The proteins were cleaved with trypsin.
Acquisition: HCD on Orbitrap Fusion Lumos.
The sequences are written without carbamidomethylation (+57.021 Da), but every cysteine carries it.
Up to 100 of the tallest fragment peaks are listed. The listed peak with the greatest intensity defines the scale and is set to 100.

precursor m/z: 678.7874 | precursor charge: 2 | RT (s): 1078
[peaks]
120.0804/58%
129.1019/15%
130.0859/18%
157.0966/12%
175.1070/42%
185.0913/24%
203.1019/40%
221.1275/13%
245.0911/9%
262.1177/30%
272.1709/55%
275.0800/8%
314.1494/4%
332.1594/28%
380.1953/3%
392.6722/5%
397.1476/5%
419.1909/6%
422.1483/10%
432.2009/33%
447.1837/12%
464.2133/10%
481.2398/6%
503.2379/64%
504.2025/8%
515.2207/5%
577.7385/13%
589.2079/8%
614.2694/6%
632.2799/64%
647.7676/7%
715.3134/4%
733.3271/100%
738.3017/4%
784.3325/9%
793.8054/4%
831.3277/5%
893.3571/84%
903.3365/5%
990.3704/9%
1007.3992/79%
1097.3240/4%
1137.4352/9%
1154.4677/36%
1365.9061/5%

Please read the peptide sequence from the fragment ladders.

Neutral mass 1355.560 Da (precursor m/z 678.7874, 2+).

y series from the C-terminal end, starting value H2O + H+ (19.018):
y2 272.1709: +253.1531 = maybe P + R; order not shown
y3 432.2009: +160.0300 = C(+57.02)
y4 503.2379: +71.0370 = A
y5 632.2799: +129.0420 = E
y6 733.3271: +101.0472 = T
y7 893.3571: +160.0300 = C(+57.02)
y8 1007.3992: +114.0421 = N
y9 1154.4677: +147.0685 = F
Gap from the last y ion to MH+: 202.10 = a gap consistent with T + T

Series: b; read from: N-terminus; start: a proton (1.007):
b2 203.1019: +202.0946 = maybe A + M, or T + T; order not shown
b4 464.2133: +261.1114 = maybe F + N; order not shown

These singly charged ions give only part of the sequence: [202.0946 Da]FNCTEAC[253.1531 Da].

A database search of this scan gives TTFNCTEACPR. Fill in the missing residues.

Gap 202.0946 -> TT (202.095)
Gap 253.1531 -> PR (253.154)
Calculated mass 1355.560 Da; observed 1355.560 Da.

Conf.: firm, 99%
Interpreted peaks: 272.1709 -> y2, 432.2009 -> y3, 503.2379 -> y4, 632.2799 -> y5, 733.3271 -> y6, 893.3571 -> y7, 447.1837 -> y7^2+, 1007.3992 -> y8, 504.2025 -> y8^2+, 1154.4677 -> y9, 577.7385 -> y9^2+, 203.1019 -> b2, 464.2133 -> b4, 614.2694 -> y5-H2O, 715.3134 -> y6-H2O, 990.3704 -> y8-NH3, 1137.4352 -> y9-NH3, 185.0913 -> b2-H2O, 332.1594 -> b3-H2O, 175.1070 -> a2, 262.1177 -> int FN, 275.0800 -> int NC, 422.1483 -> int FNC, 120.0804 -> immonium F